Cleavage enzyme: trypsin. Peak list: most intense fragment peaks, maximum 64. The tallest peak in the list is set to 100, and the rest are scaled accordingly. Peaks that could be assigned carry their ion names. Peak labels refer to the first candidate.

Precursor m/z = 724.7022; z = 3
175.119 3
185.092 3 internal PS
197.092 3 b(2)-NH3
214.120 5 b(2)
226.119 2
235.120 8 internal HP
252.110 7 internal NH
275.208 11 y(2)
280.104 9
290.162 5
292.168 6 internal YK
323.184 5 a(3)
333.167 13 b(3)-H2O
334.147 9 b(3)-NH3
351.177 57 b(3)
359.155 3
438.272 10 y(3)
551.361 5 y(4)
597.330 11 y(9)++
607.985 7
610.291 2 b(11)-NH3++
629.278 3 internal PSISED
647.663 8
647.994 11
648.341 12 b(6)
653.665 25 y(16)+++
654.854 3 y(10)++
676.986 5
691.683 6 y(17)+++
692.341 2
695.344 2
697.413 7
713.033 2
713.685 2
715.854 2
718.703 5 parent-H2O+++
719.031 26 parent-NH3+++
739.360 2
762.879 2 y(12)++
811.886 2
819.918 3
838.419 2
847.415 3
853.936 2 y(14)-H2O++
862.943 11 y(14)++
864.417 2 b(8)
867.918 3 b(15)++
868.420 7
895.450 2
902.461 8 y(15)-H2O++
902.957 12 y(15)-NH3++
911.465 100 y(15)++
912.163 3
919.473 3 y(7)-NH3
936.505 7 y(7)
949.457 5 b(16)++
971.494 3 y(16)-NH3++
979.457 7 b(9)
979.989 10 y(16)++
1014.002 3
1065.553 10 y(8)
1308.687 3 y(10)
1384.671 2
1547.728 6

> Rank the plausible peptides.
VNHPSISEDKEQQELYKK
Certainty: secure